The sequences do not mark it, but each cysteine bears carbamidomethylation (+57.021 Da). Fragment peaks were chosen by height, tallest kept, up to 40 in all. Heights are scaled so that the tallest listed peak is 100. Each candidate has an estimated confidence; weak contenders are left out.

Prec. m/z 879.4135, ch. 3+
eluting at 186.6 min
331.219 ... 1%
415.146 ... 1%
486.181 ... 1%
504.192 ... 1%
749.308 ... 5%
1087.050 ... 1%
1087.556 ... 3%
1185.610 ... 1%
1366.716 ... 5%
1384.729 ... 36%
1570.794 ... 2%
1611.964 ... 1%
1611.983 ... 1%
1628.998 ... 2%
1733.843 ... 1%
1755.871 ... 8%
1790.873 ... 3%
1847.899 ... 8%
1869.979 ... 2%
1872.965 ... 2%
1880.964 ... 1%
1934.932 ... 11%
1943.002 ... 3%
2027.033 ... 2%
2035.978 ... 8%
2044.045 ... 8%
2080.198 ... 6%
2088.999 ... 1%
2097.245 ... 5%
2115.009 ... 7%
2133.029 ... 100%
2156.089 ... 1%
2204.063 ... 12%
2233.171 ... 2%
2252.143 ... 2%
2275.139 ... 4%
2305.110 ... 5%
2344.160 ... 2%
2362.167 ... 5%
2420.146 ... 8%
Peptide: SEDTAPTSGGYADPTSAFPGAPIDRR - 90%
PTMs: none
Share of listed intensity explained: 76%
Residues whose order the peaks leave open: S1-E2, A12-D13, P14-D24
Interpreted peaks:
ion	m/z
y21	2133.029
y13	1384.729
y22	2204.063
y19	1934.932
y20	2035.978
y18	1847.899
y24	2420.146
y21-H2O	2115.009
y23	2305.110
y13-H2O	1366.716
y17	1790.873
y15	1570.794
b5-H2O	486.181
b4-H2O	415.146
y2	331.219
y16	1733.843
b5	504.192

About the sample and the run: The biological source of the sample is Physcomitrium patens. Cleavage enzyme: trypsin. Recorded on LTQ Orbitrap Velos.